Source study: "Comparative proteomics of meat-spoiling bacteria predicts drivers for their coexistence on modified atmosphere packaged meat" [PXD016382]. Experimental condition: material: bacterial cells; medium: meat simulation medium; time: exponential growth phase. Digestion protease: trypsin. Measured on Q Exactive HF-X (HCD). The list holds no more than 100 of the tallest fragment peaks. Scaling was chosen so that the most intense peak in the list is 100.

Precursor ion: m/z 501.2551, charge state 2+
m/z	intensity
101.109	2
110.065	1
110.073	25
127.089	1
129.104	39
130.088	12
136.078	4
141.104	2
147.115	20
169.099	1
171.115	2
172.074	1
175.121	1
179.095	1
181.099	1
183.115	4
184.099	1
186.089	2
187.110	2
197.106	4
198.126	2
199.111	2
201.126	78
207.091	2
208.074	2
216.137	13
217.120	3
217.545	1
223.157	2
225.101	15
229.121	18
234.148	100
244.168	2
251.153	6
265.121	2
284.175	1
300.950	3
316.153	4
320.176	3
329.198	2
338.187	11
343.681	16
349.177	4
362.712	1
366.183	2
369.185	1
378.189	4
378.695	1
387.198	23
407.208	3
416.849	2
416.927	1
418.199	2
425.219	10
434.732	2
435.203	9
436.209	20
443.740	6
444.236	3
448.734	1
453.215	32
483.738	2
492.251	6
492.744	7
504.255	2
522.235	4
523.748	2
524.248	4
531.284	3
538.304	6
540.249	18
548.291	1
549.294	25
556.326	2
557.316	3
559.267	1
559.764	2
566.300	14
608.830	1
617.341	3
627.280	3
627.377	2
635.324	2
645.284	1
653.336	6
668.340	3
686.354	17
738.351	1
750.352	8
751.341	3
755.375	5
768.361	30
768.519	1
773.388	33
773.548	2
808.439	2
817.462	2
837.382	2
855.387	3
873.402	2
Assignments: 147.12 y1 +K | 234.15 y2 +S | 349.18 y3 +D | 436.21 y4 +S | 549.29 y5 +L | 686.35 y6 +H | 343.68 y6^2 | 773.39 y7 +S | 387.20 y7^2 | 443.74 y8^2 +L | 229.12 b2 +DL | 316.15 b3 +S | 453.22 b4 +H | 566.30 b5 +L | 653.34 b6 +S | 768.36 b7 +D | 855.39 b8 +S | 129.10 y1-H2O | 130.09 y1-NH3 | 216.14 y2-H2O | 217.12 y2-NH3 | 418.20 y4-H2O | 531.28 y5-H2O | 668.34 y6-H2O | 755.38 y7-H2O | 378.19 y7-H2O^2 | 434.73 y8-H2O^2 | 435.20 b4-H2O | 548.29 b5-H2O | 635.32 b6-H2O | 750.35 b7-H2O | 837.38 b8-H2O | 201.13 a2 | 425.22 a4 | 538.30 a5 | 492.25 precursor-H2O^2 | 492.74 precursor-NH3^2 | 197.11 internal SH-CO | 207.09 internal SH-H2O | 223.16 internal HL-CO | 225.10 internal SH | 251.15 internal HL | 320.18 internal LSH-H2O | 338.19 internal LSH | 101.11 immonium K | 110.07 immonium H
What it could be: {"DLSHLSDSK": "confident, 99%"}
Modified residues: none
Chemical formula: C41H68N12O17
Monoisotopic mass: 1000.4825 Da
Backbone bonds with an ion: 8 of 8
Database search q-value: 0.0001
Order not shown by the fragments: none